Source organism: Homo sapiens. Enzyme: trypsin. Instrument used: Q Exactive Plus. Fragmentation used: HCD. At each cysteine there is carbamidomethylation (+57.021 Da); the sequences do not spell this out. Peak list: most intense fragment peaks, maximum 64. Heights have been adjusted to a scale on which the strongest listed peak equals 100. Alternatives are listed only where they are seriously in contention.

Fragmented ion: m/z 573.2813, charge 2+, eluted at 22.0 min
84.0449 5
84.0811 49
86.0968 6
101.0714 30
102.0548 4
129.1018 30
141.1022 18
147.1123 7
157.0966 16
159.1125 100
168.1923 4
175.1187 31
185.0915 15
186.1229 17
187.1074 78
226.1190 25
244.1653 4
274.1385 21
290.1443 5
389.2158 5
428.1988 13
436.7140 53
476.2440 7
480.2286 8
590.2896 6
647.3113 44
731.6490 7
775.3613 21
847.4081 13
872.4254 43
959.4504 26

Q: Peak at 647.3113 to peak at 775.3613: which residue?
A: The residue matching the gap of 128.0500 is glutamine (Q), residue mass 128.0586.

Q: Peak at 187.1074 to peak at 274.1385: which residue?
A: The distance between the peaks is 87.0311, which fits the residue mass of serine (S), 87.0320.

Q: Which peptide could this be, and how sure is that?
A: SVSPQGNSVDR (confidence 99%)

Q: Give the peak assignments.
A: 84.0449 -> imm. Q-NH3; 101.0714 -> imm. Q; 157.0966 -> int SP-CO; 159.1125 -> a2; 175.1187 -> y1; 185.0915 -> int SP; 187.1074 -> b2; 226.1190 -> int PQ; 274.1385 -> b3; 290.1443 -> y2; 389.2158 -> y3; 428.1988 -> y8-NH3^2+; 436.7140 -> y8^2+; 476.2440 -> y4; 480.2286 -> y9^2+; 590.2896 -> y5; 647.3113 -> y6; 775.3613 -> y7; 872.4254 -> y8; 959.4504 -> y9

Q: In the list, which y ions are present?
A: y1, y2, y3, y4, y5, y6, y7, y8 and y9.

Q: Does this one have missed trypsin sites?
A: Zero.

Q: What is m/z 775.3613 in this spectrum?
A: m/z 775.3613, ion y7, the last 7 residues (QGNSVDR), charge 1+.

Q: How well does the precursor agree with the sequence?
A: From the calculated m/z, 573.2809, an error of +0.7 ppm follows.